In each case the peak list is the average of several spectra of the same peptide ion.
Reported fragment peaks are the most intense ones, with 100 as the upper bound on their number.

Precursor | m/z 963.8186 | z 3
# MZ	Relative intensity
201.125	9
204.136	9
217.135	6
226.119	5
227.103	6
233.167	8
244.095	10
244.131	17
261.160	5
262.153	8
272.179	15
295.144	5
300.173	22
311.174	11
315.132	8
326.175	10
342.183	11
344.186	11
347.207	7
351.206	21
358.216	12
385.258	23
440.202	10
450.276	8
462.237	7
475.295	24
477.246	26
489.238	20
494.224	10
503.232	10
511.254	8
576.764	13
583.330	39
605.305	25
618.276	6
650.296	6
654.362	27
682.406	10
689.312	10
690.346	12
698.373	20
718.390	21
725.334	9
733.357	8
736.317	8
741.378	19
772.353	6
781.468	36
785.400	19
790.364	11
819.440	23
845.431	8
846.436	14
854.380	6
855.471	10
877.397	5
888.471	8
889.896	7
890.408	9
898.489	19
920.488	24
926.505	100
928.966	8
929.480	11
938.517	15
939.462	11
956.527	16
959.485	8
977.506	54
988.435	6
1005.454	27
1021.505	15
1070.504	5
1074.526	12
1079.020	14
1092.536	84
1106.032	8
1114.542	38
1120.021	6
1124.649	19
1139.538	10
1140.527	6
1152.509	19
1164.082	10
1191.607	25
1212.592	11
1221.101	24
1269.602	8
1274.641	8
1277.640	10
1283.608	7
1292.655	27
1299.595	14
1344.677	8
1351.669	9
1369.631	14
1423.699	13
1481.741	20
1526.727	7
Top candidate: WLVGGGALTTPVNEAMTVDGTTLQSQSR
Certainty: 99%
Formula: C123H201N35O43S
Theoretical neutral mass: 2888.4338 Da
Bonds covered: 14 of 27
Order not shown by the fragments: W1-L2, V3-T9, P11-A15, S25-Q26, S27-R28
Interpreted peaks:
y(2): 262.153
a(2): 272.179
b(2): 300.173
PVN internal: 311.174
NEA internal: 315.132
y(4): 477.246
PVNEA internal: 511.254
y(5): 605.305
y(6): 718.390
y(7): 819.440
b(9): 855.471
y(8): 920.488
b(10)-18: 938.517
b(10): 956.527
y(9): 977.506
y(10)-18: 1074.526
y(10): 1092.536
y(11): 1191.607
y(12)-18: 1274.641
y(12): 1292.655
y(13): 1423.699

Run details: Organism(s): Escherichia coli. The data were collected using HCD fragmentation.